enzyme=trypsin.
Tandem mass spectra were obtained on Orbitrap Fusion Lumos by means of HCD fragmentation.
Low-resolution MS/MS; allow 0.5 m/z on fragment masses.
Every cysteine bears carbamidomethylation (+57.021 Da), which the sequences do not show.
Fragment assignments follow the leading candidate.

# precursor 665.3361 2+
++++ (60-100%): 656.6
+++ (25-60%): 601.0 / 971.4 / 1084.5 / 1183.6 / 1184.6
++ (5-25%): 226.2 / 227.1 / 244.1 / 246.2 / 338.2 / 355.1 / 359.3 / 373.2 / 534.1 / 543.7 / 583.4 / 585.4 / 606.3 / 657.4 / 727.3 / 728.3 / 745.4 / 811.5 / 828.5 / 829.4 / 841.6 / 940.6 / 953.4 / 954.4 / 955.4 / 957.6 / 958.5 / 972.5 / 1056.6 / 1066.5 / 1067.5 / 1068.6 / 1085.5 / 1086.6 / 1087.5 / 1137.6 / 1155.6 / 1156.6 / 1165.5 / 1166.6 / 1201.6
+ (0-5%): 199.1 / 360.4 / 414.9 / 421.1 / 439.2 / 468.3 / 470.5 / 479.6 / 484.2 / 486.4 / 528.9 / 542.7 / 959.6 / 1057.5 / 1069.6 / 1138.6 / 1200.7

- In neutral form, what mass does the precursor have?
  1328.658 Da, from (m/z − 1.00728) × 2.

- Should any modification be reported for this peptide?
  Nope.

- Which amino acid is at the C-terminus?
  Lysine, i.e. K.

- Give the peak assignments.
  246.2 y2 +VK
359.3 y3 +L
585.4 y5 +PE
828.5 y7 +SR
414.9 y7^2
957.6 y8 +E
1086.6 y9 +E
1200.7 y10 +N
601.0 y10^2
244.1 b2 +EN
373.2 b3 +E
745.4 b6 +ESR
971.4 b8 +PE
1084.5 b9 +L
1183.6 b10 +V
811.5 y7-17
940.6 y8-17
226.2 b2-18
355.1 b3-18
484.2 b4-18
727.3 b6-18
953.4 b8-18
1066.5 b9-18
1165.5 b10-18
1155.6 a10
656.6 prec-18^2
829.4 y7 M+1
958.5 y8 M+1
972.5 b8 M+1
1067.5 b9-18 M+1
1085.5 b9 M+1
1087.5 y9 M+1
1184.6 b10 M+1

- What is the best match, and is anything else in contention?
  ENEESRPELVK
Estimated confidence: 99%

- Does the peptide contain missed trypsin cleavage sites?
  None were missed.